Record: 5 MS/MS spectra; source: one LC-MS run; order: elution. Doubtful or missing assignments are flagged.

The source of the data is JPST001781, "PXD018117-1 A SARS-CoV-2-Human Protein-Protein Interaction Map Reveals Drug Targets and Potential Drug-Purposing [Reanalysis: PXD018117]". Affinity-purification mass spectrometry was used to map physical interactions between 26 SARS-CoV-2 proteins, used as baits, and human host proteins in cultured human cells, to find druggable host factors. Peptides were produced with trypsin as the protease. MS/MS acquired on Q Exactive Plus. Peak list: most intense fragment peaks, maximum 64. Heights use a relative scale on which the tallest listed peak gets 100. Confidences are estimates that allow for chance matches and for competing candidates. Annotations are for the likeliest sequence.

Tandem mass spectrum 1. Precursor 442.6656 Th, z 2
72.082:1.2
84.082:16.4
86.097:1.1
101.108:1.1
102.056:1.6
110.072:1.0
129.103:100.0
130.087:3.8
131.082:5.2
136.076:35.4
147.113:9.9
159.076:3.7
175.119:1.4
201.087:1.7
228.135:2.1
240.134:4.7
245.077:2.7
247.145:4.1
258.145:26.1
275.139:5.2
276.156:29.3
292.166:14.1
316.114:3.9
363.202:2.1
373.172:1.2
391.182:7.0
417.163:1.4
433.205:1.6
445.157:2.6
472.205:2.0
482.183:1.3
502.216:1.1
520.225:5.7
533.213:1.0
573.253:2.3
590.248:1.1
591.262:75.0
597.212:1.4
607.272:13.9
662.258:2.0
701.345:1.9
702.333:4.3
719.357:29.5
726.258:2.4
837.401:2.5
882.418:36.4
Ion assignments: immonium E at 102.056, a(2) at 131.082, b(2) at 159.076, y(1) at 175.119, y(3) at 482.183, y(4)-CH4SO at 533.213, y(4) at 597.212, y(5)-CH4SO at 662.258, y(5) at 726.258
Proposed sequence: SAEDC[+57.0215]M[+15.9949]R
How sure: toss-up, 55%

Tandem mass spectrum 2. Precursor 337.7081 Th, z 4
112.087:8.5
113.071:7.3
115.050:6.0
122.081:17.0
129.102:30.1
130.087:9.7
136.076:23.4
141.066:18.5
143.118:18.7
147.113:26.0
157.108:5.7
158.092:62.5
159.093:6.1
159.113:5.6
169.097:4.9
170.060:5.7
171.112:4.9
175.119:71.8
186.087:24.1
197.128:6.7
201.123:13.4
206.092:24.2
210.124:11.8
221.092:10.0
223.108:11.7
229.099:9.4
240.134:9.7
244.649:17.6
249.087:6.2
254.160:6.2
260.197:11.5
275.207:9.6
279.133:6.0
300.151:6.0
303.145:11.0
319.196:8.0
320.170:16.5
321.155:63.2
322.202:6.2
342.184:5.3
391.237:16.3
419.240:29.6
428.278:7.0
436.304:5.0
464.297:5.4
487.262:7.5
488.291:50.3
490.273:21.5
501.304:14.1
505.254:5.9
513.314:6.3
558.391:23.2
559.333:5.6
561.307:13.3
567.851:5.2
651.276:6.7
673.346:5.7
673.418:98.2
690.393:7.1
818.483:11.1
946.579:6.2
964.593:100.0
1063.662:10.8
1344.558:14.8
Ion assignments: immonium R-NH3 at 112.087, y(1)-H2O at 129.102, y(1)-NH3 at 130.087, y(1) at 147.113, y(2) at 275.207, b(6)++ at 319.196, y(8)+++ at 322.202, y(4) at 501.304, y(10)++ at 567.851, y(8)-H2O at 946.579, y(8) at 964.593, y(9) at 1063.662
Proposed sequence: VNAVPRPIPEKK
How sure: very likely, 95%
Mods: none
Calculated mass: 1346.8034 Da
Precursor error: -0.1 ppm
Matched intensity: 21%
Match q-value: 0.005
Order not shown by the fragments: V1-N2, P5-R6, P7-I8, P9-E10

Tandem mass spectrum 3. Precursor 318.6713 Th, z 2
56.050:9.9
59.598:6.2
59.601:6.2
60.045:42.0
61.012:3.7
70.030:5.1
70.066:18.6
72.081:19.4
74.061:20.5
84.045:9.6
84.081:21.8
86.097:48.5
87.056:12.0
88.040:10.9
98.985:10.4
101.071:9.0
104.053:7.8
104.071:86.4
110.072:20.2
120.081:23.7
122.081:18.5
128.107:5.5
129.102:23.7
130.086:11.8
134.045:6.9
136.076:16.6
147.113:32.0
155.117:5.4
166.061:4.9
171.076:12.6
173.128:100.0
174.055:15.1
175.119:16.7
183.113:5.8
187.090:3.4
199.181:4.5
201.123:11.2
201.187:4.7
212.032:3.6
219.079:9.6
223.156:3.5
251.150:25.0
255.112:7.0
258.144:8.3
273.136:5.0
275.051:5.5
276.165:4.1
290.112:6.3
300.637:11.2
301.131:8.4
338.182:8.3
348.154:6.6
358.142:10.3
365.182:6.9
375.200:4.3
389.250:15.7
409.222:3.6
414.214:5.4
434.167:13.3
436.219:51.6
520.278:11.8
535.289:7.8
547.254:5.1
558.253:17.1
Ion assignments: nothing assigned
Proposed sequence: no peptide assigned

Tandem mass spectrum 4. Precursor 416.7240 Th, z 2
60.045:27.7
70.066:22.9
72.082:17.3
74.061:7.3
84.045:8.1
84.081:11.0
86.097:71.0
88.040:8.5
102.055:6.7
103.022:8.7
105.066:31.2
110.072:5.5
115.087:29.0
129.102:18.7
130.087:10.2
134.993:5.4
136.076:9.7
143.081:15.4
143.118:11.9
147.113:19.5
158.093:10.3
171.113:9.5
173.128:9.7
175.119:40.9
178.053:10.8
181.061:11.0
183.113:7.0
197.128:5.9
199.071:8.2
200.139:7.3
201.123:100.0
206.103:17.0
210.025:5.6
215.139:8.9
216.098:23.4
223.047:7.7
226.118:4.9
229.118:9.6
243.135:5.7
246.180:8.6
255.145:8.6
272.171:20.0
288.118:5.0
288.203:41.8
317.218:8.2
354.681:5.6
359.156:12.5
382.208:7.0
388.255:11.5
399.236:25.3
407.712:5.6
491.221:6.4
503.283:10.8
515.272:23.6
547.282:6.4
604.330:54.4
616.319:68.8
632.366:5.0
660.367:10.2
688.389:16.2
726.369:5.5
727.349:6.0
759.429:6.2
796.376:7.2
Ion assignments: immonium V at 72.082, immonium T at 74.061, immonium K-NH3 at 84.081, immonium L/I at 86.097, a(1) at 88.040, y(1)-H2O at 129.102, y(1)-NH3 at 130.087, y(1) at 147.113, a(2) at 201.123, b(2) at 229.118, y(2) at 246.180, internal-TDA at 288.118, y(3) at 317.218, internal-TDAA at 359.156, y(4) at 388.255, y(5) at 503.283, y(6) at 604.330
Proposed sequence: DLTDAAVK
How sure: very likely, 95%
Mods: none
Calculated mass: 831.4338 Da
Precursor error: -0.4 ppm
Matched intensity: 37%
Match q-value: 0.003
Order not shown by the fragments: D1-L2

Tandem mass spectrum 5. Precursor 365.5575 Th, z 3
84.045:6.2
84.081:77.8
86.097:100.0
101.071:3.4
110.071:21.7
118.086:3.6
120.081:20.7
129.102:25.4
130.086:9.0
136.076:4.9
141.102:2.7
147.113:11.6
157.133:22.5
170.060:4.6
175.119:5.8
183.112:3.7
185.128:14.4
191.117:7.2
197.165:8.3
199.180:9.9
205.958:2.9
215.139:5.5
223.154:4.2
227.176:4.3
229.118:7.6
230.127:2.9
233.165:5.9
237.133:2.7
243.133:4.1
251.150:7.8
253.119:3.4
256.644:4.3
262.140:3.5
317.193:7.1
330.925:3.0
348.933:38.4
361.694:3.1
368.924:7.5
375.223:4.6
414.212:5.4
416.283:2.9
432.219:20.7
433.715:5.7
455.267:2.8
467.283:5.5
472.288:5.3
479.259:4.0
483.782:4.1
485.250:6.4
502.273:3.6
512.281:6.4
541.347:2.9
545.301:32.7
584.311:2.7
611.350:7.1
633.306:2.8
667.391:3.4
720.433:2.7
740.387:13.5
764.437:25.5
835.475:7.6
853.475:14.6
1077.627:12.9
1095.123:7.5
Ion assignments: immonium E-H2O at 84.045, immonium K-NH3 at 84.081, immonium L/I at 86.097, immonium H at 110.071, y(1)-H2O at 129.102, y(1)-NH3 at 130.086, y(1) at 147.113, y(4)++ at 256.644, y(2) at 262.140, y(6)-H2O++ at 361.694, y(3) at 375.223, b(4)-NH3 at 467.283, internal-LEVH at 479.259, y(8)++ at 483.782, y(4) at 512.281, y(5) at 611.350, b(6) at 720.433, y(6) at 740.387, y(7) at 853.475
Proposed sequence: KILEVHIDK
How sure: very likely, 95%
Alternative assignments: KIIEVHVEK [long shot, 5%]
More than one sequence is compatible with the scan.
Mods: none
Calculated mass: 1093.6495 Da
Precursor error: +1.0 ppm
Matched intensity: 47%
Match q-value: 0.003
Order not shown by the fragments: none